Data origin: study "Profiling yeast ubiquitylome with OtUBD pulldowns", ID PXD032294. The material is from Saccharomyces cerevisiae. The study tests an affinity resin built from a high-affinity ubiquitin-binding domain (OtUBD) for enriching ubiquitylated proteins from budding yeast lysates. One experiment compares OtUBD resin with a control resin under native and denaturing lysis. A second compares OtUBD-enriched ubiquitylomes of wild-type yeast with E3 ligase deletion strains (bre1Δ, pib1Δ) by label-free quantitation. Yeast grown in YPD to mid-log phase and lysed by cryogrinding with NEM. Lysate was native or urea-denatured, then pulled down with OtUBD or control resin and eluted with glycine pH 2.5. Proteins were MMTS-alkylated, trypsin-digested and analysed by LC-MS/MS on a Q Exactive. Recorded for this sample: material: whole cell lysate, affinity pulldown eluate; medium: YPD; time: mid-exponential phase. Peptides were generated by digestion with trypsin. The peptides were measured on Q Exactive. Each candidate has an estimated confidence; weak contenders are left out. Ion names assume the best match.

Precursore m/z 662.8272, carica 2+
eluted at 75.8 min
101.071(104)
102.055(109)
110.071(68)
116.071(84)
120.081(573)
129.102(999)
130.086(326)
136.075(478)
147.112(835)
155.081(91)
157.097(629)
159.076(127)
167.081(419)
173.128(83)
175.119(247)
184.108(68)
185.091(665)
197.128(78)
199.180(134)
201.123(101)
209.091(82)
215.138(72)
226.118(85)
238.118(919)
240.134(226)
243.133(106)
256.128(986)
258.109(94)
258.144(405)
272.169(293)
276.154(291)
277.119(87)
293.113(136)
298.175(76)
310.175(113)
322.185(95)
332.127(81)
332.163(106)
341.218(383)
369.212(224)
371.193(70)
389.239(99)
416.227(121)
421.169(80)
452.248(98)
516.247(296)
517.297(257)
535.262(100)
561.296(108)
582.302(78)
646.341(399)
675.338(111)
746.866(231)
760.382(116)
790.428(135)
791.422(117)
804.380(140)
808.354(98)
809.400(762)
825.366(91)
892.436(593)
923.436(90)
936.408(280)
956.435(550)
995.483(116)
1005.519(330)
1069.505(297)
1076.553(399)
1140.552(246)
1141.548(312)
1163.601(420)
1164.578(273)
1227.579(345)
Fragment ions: [(129.10, "y1-H2O"), (256.13, "b3"), (238.12, "b3-H2O"), (147.11, "y1"), (809.40, "y6"), (185.09, "b2"), (157.10, "a2"), (892.44, "y7-CH4SO"), (956.44, "y7"), (136.08, "immonium Y"), (167.08, "b2-H2O"), (258.14, "y2-H2O"), (646.34, "y5"), (1076.55, "y9-CH4SO"), (341.22, "a4"), (1227.58, "y10"), (1005.52, "y8-CH4SO"), (130.09, "y1-NH3"), (1141.55, "y9 13C"), (1069.51, "y8"), (516.25, "b5"), (276.15, "y2"), (936.41, "b8"), (517.30, "y4"), (1140.55, "y9"), (369.21, "b4"), (293.11, "YE internal"), (159.08, "SA internal"), (102.06, "immonium E"), (243.13, "LE internal"), (332.16, "ALM(ox) internal"), (101.07, "immonium Q"), (535.26, "y8(2+)"), (389.24, "y3"), (808.35, "b7"), (452.25, "b5-CH4SO"), (258.11, "EQ internal"), (421.17, "YEQ internal"), (215.14, "LE-CO internal"), (371.19, "EQL internal")]
Peptide candidates: {"PSALM(ox)YEQLEK": "firm, 99%"}
Modifications: oxidation on M5; Formula: C58H93N13O20S; Calculated monoisotopic mass: 1323.6381 Da; Error: +1.4 ppm; Explained intensity: 74%